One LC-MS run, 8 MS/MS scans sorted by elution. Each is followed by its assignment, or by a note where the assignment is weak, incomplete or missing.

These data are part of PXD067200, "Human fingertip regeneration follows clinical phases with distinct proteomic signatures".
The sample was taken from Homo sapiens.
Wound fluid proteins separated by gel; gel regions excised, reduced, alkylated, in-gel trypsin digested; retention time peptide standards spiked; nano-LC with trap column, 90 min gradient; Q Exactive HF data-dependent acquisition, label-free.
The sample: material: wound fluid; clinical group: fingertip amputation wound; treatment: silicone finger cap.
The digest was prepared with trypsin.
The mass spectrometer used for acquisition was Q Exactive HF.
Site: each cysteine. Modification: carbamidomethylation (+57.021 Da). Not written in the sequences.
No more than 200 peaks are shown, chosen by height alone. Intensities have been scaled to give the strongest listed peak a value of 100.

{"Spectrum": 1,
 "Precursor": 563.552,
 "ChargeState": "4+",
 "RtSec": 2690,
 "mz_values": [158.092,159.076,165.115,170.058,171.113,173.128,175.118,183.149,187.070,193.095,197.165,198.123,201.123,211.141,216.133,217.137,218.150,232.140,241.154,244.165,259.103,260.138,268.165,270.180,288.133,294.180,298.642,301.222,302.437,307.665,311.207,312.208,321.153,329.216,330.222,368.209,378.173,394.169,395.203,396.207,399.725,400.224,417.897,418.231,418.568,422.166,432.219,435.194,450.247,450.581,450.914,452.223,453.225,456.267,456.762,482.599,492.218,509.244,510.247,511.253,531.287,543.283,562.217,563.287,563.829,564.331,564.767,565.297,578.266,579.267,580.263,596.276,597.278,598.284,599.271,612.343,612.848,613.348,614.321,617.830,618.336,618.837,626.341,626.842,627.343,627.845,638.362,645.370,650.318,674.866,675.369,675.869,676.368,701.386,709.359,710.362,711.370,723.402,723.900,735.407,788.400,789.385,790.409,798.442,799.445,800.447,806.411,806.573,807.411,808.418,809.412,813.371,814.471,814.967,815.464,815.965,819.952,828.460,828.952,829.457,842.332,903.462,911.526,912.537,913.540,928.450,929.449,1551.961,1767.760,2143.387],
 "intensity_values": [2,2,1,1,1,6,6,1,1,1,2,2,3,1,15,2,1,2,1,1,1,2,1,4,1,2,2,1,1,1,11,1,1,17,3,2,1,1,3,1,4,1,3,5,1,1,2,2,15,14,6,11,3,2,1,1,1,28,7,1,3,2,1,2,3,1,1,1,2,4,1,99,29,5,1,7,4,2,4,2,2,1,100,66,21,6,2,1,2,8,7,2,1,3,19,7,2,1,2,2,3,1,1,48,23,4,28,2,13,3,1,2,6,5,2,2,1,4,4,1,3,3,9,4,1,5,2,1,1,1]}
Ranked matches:
- KREEAP(ox)SLRPAPPPISGGGYR, 0.35
- KREEAPSLRP(ox)APPPISGGGYR, 0.35
Peak annotations (best match): 175.118: y1, 395.203: y3, 452.223: y4, 509.244: y5, 596.276: y6, 298.642: y6^2, 709.359: y7, 806.411: y8, 903.462: y9, 543.283: b4, 614.321: b5, 307.665: b5^2, 626.341: b11^2, 417.897: b11^3, 674.866: b12^2, 450.247: b12^3, 482.599: b13^3, 828.460: b15^2, 158.092: y1-NH3, 321.153: y2-NH3, 378.173: y3-NH3, 435.194: y4-NH3, 492.218: y5-NH3, 578.266: y6-H2O, 788.400: y8-H2O, 789.385: y8-NH3, 617.830: b11-NH3^2, 819.952: b15-NH3^2, 173.128: internal SL-CO, 183.149: internal PI-CO, 201.123: internal SL, 211.141: internal PI, 259.103: internal SGGG, 638.362: internal P(ox)SLRPA, 396.207: y3 M+1, 418.231: b11^3 M+1, 418.568: b11^3 M+2, 450.581: b12^3 M+1, 450.914: b12^3 M+2, 453.225: y4 M+1, 510.247: y5 M+1, 511.253: y5 M+2, 597.278: y6 M+1, 598.284: y6 M+2, 618.336: b11-NH3^2 M+1, 618.837: b11-NH3^2 M+2, 626.842: b11^2 M+1, 627.343: b11^2 M+2, 627.845: b11^2 M+3, 675.369: b12^2 M+1, 675.869: b12^2 M+2, 676.368: b12^2 M+3, 710.362: y7 M+1, 711.370: y7 M+2, 807.411: y8 M+1, 808.418: y8 M+2

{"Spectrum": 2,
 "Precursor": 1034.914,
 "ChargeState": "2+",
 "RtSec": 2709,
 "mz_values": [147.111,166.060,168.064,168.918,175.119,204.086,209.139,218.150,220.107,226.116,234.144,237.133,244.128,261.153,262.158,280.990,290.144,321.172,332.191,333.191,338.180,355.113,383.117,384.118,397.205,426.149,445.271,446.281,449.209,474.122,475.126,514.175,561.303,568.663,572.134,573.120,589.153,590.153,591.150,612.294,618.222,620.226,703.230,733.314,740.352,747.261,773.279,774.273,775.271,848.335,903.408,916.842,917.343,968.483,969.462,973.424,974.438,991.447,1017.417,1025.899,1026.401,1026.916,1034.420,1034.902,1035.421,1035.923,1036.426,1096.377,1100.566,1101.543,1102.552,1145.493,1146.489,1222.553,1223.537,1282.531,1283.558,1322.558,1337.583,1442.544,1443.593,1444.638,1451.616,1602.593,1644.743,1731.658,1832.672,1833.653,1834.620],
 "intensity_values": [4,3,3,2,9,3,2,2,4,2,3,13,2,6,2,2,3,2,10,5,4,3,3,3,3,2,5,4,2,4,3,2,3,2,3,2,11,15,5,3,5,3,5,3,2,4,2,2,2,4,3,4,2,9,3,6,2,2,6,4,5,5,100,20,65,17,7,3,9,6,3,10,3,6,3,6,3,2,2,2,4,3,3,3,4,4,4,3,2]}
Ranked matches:
- VHTECCHGDLLECAD(-h2o)DR, 0.85
Elemental formula: C81H125N27O31S3 | Matched intensity: 23% | Organism: Homo sapiens | Order taken from the database: V1-H2, G8-D9, C13-D15
Peak annotations: 175.119: y1, 290.144: y2, 618.222: y5, 747.261: y6, 973.424: y8, 1145.493: y10, 1282.531: y11, 1442.544: y12, 1602.593: y13, 1731.658: y14, 1832.672: y15, 916.842: y15^2, 237.133: b2, 338.180: b3, 1096.377: b9, 1322.558: b11, 1451.616: b12, 449.209: b4-H2O, 209.139: a2, 1025.899: precursor-H2O^2, 1034.902: precursor^2, 355.113: internal CHG, 917.343: y15^2 M+1, 1026.401: precursor-H2O^2 M+1, 1146.489: y10 M+1

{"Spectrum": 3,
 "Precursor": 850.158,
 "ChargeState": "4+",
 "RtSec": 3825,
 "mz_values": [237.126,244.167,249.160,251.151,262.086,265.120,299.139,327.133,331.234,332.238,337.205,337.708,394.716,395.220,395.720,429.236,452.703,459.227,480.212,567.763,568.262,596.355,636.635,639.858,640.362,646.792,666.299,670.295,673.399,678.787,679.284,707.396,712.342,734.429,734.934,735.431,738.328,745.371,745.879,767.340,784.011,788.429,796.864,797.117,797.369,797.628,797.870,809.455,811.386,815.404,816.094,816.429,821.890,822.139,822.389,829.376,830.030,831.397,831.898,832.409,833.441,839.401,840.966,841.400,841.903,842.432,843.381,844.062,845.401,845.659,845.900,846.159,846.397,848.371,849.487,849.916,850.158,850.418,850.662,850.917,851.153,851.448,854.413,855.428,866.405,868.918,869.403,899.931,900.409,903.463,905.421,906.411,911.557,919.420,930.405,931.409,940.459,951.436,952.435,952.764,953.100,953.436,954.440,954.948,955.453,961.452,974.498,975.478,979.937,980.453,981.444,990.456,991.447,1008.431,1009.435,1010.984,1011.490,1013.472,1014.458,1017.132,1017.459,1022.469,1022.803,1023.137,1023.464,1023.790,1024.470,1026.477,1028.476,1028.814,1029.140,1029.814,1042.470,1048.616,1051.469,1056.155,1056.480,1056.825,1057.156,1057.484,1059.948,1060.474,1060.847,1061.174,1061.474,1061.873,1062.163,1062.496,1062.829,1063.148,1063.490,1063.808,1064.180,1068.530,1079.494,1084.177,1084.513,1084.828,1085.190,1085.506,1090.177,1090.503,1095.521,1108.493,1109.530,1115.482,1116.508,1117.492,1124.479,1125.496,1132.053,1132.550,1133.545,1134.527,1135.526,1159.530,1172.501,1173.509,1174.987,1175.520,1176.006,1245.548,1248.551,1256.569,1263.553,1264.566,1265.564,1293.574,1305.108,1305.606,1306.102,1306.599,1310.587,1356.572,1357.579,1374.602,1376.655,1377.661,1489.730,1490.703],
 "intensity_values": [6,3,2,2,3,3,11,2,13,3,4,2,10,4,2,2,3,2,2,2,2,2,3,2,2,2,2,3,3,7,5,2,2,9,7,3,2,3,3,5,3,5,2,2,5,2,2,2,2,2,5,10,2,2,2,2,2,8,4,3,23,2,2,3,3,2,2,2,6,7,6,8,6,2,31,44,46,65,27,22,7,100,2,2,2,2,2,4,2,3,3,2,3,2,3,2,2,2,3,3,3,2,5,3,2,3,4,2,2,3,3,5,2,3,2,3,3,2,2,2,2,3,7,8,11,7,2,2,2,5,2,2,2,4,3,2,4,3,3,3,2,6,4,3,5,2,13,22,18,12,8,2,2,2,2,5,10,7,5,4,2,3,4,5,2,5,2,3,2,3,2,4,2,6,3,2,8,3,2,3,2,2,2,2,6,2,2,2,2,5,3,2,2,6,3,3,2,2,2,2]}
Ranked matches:
- LVTDLTK(me3)VHTECCHGDLLECADDRADLAK, 0.80
Peak annotations: 331.234: y3, 673.399: y6, 337.205: y6^2, 788.429: y7, 394.716: y7^2, 903.463: y8, 974.498: y9, 1134.527: y10, 567.763: y10^2, 1263.553: y11, 1376.655: y12, 1489.730: y13, 745.371: y13^2, 831.397: y15^2, 899.931: y16^2, 979.937: y17^2, 1059.948: y18^2, 1124.479: y19^2, 1174.987: y20^2, 990.456: y25^3, 1028.814: y26^3, 1095.521: y28^3, 821.890: y28^4, 429.236: b4, 868.918: b14^2, 1132.550: b19^2, 1305.606: b22^2, 1060.847: b27^3, 1116.508: y10-H2O, 1117.492: y10-NH3, 1245.548: y11-H2O, 822.389: y15-H2O^2, 1115.482: y19-H2O^2, 845.659: precursor-H2O^4, 850.158: precursor^4, 332.238: y3 M+1, 337.708: y6^2 M+1, 395.220: y7^2 M+1, 395.720: y7^2 M+2, 568.262: y10^2 M+1, 745.879: y13^2 M+1, 822.139: y28^4 M+1, 831.898: y15^2 M+1, 1029.140: y26^3 M+1, 1061.174: b27^3 M+1, 1135.526: y10 M+1, 1264.566: y11 M+1, 1265.564: y11 M+2, 1306.102: b22^2 M+1, 1306.599: b22^2 M+2, 1377.661: y12 M+1

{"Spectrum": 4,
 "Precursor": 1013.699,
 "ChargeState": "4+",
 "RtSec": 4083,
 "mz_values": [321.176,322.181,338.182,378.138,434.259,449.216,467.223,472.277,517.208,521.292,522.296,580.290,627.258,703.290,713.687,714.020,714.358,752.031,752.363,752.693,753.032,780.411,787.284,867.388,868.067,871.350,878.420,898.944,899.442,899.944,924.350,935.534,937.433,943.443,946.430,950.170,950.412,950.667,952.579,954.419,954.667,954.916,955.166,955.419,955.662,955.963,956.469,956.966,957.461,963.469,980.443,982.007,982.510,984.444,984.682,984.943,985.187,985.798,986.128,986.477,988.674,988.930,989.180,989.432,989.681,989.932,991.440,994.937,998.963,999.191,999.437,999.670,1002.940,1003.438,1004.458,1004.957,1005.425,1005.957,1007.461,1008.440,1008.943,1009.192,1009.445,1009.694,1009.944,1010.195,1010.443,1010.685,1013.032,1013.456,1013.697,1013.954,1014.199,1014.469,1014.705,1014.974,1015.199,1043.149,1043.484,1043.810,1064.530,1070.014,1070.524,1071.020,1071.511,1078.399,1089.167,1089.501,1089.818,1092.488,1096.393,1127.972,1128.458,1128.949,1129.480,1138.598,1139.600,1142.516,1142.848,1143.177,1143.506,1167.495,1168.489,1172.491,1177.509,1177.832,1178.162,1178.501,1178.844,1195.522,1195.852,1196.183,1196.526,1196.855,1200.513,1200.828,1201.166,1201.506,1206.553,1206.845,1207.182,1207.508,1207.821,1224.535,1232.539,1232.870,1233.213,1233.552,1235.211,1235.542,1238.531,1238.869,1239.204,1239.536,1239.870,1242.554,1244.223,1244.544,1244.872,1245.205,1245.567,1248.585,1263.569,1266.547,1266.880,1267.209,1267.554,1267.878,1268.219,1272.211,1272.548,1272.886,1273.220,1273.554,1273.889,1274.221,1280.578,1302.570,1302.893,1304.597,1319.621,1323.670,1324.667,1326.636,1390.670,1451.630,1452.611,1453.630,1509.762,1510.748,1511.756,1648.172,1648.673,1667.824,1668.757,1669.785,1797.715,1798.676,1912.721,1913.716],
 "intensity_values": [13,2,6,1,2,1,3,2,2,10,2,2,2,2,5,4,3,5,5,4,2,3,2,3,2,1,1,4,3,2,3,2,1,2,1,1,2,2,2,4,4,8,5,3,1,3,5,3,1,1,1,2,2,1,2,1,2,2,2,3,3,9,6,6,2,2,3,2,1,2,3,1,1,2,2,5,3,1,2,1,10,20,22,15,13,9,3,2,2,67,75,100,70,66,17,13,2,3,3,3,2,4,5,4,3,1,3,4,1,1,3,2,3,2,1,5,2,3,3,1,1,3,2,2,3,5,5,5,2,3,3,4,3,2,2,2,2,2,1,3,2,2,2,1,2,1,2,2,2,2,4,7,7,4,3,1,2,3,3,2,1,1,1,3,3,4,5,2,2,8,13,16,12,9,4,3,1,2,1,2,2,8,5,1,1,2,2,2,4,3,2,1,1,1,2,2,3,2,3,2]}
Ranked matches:
- VHTECCHGDLLECADDRADLAK(me3)YICENQDSISSK, 0.35
Peak annotations: 321.176: y3, 434.259: y4, 521.292: y5, 878.420: y8, 1007.461: y9, 1167.495: y10, 1280.578: y11, 1089.167: y28^3, 1142.516: y29^3, 954.667: y32^4, 988.930: y33^4, 338.182: b3, 467.223: b4, 627.258: b5, 787.284: b6, 924.350: b7, 1096.393: b9, 1797.715: b15, 1912.721: b16, 1206.845: b30^3, 1302.570: b33^3, 449.216: b4-H2O, 1009.192: precursor-H2O^4, 1009.445: precursor-NH3^4, 1013.697: precursor^4, 517.208: internal ICEN, 322.181: y3 M+1, 522.296: y5 M+1, 954.916: y32^4 M+1, 955.166: y32^4 M+2, 955.419: y32^4 M+3, 989.180: y33^4 M+1, 989.432: y33^4 M+2, 989.681: y33^4 M+3, 1009.694: precursor-NH3^4 M+1, 1009.944: precursor-NH3^4 M+2, 1010.195: precursor-NH3^4 M+3, 1013.954: precursor^4 M+1, 1014.199: precursor^4 M+2, 1089.501: y28^3 M+1, 1142.848: y29^3 M+1, 1143.177: y29^3 M+2, 1143.506: y29^3 M+3, 1168.489: y10 M+1, 1207.182: b30^3 M+1, 1207.508: b30^3 M+2, 1913.716: b16 M+1

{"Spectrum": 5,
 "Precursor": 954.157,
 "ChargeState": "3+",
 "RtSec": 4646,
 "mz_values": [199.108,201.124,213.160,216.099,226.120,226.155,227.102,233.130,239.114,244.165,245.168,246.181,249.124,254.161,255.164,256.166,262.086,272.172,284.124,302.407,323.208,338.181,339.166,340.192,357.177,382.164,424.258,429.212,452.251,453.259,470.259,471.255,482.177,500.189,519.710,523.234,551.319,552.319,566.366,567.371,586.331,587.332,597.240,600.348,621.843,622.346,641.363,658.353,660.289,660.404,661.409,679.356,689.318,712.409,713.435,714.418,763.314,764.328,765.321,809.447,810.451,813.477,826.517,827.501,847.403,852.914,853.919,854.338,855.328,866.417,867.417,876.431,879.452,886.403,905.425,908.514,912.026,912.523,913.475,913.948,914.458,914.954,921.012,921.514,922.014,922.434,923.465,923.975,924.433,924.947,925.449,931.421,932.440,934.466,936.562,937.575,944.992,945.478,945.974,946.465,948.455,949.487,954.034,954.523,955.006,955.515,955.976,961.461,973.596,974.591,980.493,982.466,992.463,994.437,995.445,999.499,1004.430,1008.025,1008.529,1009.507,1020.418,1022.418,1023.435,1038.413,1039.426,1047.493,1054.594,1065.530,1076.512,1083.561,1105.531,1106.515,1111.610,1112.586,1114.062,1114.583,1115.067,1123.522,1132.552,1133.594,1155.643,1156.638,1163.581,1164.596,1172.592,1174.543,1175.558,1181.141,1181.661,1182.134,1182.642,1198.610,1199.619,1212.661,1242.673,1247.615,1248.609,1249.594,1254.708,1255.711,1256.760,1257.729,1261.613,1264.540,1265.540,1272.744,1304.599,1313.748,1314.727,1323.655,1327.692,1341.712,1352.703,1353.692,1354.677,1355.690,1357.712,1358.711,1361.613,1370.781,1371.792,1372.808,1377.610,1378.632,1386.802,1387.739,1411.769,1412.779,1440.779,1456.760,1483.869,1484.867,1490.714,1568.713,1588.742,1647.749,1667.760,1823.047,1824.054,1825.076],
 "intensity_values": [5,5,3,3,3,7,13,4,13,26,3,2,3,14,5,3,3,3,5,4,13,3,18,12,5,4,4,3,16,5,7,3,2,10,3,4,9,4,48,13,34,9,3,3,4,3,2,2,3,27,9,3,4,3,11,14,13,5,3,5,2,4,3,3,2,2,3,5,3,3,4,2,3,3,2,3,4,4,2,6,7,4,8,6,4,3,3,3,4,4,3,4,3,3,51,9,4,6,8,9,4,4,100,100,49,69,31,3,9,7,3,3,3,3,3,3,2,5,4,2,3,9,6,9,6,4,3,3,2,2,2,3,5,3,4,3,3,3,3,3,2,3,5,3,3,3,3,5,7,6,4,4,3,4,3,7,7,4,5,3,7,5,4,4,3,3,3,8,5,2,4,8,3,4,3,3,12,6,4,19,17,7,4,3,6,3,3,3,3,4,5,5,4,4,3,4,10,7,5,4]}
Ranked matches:
- THTCPPCP(ox)APELLGGPSVFLFPPKPK, 0.25
- THTCPP(ox)CPAPELLGGPSVFLFPPKPK, 0.05
- THTCP(ox)PCPAPELLGGPSVFLFPPKPK, 0.05
Peak annotations (best match): 244.165: y2, 566.366: y5, 713.435: y6, 826.517: y7, 973.596: y8, 1370.781: y13, 1483.869: y14, 1823.047: y17, 912.026: y17^2, 1181.141: y22^2, 239.114: b2, 500.189: b4, 597.240: b5, 1038.413: b9, 519.710: b9^2, 226.155: y2-H2O, 482.177: b4-H2O, 323.208: internal PPK, 245.168: y2 M+1, 567.371: y5 M+1, 912.523: y17^2 M+1, 974.591: y8 M+1, 1371.792: y13 M+1, 1484.867: y14 M+1, 1824.054: y17 M+1

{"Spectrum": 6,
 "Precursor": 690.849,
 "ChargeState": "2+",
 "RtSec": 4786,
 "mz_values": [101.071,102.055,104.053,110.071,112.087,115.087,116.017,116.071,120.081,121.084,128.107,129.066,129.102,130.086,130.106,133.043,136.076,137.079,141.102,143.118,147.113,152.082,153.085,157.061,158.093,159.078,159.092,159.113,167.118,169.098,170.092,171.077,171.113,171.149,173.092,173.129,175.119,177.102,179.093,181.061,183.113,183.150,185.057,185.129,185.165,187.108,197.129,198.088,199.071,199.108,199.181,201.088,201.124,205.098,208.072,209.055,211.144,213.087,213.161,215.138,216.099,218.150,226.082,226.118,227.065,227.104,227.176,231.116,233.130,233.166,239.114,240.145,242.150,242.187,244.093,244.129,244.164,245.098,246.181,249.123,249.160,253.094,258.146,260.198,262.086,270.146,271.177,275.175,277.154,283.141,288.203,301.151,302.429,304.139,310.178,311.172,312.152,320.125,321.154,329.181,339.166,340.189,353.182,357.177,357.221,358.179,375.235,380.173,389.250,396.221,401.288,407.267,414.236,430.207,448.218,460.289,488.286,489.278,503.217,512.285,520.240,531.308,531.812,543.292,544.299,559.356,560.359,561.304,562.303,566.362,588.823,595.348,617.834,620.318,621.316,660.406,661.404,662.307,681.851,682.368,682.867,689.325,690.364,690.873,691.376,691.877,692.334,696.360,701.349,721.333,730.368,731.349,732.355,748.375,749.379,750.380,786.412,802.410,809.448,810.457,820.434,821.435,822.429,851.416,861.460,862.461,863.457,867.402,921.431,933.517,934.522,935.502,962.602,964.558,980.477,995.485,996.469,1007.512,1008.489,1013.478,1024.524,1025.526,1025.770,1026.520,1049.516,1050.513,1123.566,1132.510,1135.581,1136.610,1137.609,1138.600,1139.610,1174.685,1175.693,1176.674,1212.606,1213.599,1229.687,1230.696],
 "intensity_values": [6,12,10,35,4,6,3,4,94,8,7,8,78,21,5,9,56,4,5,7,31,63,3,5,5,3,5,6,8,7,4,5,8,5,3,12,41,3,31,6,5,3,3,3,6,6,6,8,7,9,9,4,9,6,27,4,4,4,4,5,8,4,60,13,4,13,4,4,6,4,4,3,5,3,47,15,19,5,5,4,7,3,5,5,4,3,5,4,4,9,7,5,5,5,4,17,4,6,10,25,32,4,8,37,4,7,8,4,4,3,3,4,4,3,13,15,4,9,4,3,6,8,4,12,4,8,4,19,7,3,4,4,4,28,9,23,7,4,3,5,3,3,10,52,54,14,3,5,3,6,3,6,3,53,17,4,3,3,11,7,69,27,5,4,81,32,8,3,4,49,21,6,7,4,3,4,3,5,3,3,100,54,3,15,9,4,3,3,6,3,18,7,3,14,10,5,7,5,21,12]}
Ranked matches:
- (ac)-NSLYLQMNSLR, 0.90
Elemental formula: C59H97N17O19S | Matched intensity: 35% | Order taken from the database: none
Peak annotations: 175.119: y1, 288.203: y2, 375.235: y3, 489.278: y4, 620.318: y5, 748.375: y6, 861.460: y7, 1024.524: y8, 1137.609: y9, 157.061: b1, 244.093: b2, 357.177: b3, 520.240: b4, 158.093: y1-NH3, 271.177: y2-NH3, 357.221: y3-H2O, 730.368: y6-H2O, 731.349: y6-NH3, 226.082: b2-H2O, 227.065: b2-NH3, 339.166: b3-H2O, 503.217: b4-NH3, 129.066: a1, 216.099: a2, 329.181: a3, 681.851: precursor-H2O^2, 101.071: imm(Q), 104.053: imm(M), 112.087: imm(R-NH3), 136.076: imm(Y), 137.079: imm(Y) M+1, 245.098: b2 M+1, 358.179: b3 M+1, 621.316: y5 M+1, 732.355: y6-NH3 M+1, 749.379: y6 M+1, 750.380: y6 M+2, 862.461: y7 M+1, 863.457: y7 M+2, 1025.526: y8 M+1, 1026.520: y8 M+2

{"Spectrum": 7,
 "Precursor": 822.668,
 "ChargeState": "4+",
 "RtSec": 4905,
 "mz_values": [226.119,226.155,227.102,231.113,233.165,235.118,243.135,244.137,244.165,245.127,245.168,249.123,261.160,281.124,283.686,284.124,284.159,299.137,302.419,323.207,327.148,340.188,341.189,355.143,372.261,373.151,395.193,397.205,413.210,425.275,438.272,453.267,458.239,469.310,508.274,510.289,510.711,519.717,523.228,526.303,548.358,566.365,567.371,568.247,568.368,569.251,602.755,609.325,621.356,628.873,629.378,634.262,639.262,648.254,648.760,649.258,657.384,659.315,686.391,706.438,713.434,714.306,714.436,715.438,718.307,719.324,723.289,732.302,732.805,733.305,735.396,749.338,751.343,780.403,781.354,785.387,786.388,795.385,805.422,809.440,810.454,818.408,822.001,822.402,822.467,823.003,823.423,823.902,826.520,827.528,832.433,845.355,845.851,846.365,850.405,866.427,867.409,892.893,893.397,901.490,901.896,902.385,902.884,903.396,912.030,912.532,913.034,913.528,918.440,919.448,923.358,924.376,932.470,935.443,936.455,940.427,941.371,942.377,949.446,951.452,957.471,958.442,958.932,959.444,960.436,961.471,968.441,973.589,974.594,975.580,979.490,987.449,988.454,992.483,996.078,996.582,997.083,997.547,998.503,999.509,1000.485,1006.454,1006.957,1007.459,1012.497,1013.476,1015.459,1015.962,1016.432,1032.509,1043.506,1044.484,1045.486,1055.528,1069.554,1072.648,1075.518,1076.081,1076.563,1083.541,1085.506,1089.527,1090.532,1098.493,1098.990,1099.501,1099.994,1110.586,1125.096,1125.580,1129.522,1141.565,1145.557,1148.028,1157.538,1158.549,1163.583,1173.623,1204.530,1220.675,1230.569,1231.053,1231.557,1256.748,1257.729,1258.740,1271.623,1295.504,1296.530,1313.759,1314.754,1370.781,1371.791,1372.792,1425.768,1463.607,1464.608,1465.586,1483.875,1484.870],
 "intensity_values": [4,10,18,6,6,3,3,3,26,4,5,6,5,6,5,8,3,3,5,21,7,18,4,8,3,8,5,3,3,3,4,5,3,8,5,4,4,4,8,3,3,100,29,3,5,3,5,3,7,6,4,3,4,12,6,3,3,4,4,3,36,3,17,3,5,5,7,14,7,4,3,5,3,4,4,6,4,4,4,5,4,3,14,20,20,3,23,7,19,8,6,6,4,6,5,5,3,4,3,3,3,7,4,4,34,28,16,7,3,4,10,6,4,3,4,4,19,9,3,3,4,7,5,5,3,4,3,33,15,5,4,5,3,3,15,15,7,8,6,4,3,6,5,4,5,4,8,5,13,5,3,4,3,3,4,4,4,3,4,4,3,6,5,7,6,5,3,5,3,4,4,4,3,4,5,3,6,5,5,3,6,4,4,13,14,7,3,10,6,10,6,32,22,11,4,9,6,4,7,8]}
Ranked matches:
- ESKYGPPCPSCPAPEFLGGPSVFLFPPKPK, 0.90
Elemental formula: C154H227N35O41S2 | Matched intensity: 33% | Organism: Homo sapiens | Order taken from the database: E1-F16, P20-S21, P29-K30
Peak annotations: 244.165: y2, 372.261: y3, 469.310: y4, 566.365: y5, 283.686: y5^2, 713.434: y6, 826.520: y7, 973.589: y8, 1072.648: y9, 1256.748: y11, 628.873: y11^2, 1313.759: y12, 657.384: y12^2, 1370.781: y13, 1483.875: y14, 226.155: y2-H2O, 818.408: precursor-NH3^4, 284.159: internal PSV, 299.137: internal GGPS, 323.207: internal PPK, 355.143: internal PPC, 395.193: internal PAPE, 245.168: y2 M+1, 567.371: y5 M+1, 629.378: y11^2 M+1, 714.436: y6 M+1, 715.438: y6 M+2, 827.528: y7 M+1, 974.594: y8 M+1, 1314.754: y12 M+1, 1371.791: y13 M+1, 1372.792: y13 M+2, 1484.870: y14 M+1

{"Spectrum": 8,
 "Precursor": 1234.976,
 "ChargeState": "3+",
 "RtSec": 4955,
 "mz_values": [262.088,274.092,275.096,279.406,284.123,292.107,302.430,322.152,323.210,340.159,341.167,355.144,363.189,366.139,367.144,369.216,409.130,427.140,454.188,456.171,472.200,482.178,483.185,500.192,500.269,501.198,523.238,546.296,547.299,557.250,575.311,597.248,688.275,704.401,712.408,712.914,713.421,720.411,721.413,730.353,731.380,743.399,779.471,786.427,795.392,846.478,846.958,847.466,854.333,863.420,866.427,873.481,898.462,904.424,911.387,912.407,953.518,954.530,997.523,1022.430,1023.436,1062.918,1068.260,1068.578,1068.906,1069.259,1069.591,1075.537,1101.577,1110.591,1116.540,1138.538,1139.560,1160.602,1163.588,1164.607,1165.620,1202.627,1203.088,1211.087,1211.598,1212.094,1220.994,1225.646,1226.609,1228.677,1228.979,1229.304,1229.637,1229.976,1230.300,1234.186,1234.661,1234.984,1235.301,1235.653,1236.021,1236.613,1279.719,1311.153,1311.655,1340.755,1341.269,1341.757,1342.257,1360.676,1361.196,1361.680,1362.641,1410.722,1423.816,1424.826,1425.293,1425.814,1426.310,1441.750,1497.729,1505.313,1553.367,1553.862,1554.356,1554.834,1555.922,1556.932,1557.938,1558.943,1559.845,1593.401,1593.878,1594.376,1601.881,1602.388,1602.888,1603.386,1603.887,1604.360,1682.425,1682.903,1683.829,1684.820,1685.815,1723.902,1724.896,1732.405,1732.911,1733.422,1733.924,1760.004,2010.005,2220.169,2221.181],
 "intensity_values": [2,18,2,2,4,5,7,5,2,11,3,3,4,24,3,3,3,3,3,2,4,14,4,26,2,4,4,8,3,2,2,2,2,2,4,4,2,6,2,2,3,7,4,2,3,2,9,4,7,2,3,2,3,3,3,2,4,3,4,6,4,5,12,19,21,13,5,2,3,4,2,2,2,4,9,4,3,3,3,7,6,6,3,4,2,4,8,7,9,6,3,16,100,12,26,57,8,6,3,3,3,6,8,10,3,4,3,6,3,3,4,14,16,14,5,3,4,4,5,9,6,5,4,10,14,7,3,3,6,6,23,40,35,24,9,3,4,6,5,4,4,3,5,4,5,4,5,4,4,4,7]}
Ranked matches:
- THTCPPCPAPELLGGPSVFLFPPKPK(me3)DTLMISR, 0.20
- THTCPPCPAPELLGGPSVFLFPPK(me3)PKDTLMISR, 0.20
Peak annotations (best match): 720.411: y6, 1424.826: y12, 712.914: y12^2, 1425.293: y26^2, 1505.313: y27^2, 340.159: b3, 500.192: b4, 597.248: b5, 854.333: b7, 1022.430: b9, 704.401: y12-NH3^2, 1593.878: y29-NH3^2, 1723.902: y31-H2O^2, 322.152: b3-H2O, 482.178: b4-H2O, 472.200: a4, 1228.979: precursor-H2O^3, 355.144: internal CPP, 483.185: b4-H2O M+1, 501.198: b4 M+1, 713.421: y12^2 M+1, 721.413: y6 M+1, 1023.436: b9 M+1, 1229.304: precursor-H2O^3 M+1, 1229.637: precursor-H2O^3 M+2, 1229.976: precursor-H2O^3 M+3, 1594.376: y29-NH3^2 M+1